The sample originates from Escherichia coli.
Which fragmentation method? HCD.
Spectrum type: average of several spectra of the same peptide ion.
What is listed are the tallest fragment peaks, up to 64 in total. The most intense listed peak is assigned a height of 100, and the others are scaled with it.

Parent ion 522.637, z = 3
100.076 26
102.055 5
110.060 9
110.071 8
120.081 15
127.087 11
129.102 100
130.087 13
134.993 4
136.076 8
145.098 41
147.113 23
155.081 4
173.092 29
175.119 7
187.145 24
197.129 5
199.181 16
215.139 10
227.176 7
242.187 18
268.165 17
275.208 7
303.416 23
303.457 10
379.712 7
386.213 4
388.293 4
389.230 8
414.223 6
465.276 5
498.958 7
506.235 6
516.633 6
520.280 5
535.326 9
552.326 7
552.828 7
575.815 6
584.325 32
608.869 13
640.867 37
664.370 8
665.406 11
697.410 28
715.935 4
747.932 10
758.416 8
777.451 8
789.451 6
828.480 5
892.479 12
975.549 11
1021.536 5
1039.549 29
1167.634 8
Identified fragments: 129.10: y1-H2O, 145.10: a2, 640.87: y10++, 584.33: y9++, 1039.55: y8, 173.09: b2, 697.41: y11++, 187.15: internal TI-CO, 147.11: y1, 242.19: internal LK, 268.17: y4++, 199.18: internal IL-CO, 120.08: imm F, 130.09: y1-NH3, 608.87: y10-CH4SO++, 892.48: y7, 665.41: y11-CH4SO++, 975.55: y8-CH4SO, 747.93: y12++, 215.14: internal TI, 535.33: y4, 664.37: y5, 777.45: y6, 1167.63: y9, 389.23: y6++, 552.83: y9-CH4SO++ iso1, 552.33: y9-CH4SO++, 227.18: internal IL, 275.21: y2, 498.96: y12+++, 516.63: parent-H2O+++, 789.45: b7, 575.82: y9-NH3++, 1021.54: y8-H2O, 465.28: y11+++, 197.13: internal TI-H2O, 828.48: y7-CH4SO, 102.06: imm E, 520.28: y8++, 715.94: y12-CH4SO++, 388.29: y3, 155.08: b2-H2O
Ranking:
  ATILKFDLEM(+15.99)LKK, 0.99
Molecular formula: C72H124N16O20S
Bonds covered: 12 of 12
Protein match: Protein HdeD (hdeD, P0AET5)
Location: 7-19
Stretches of unproven order: none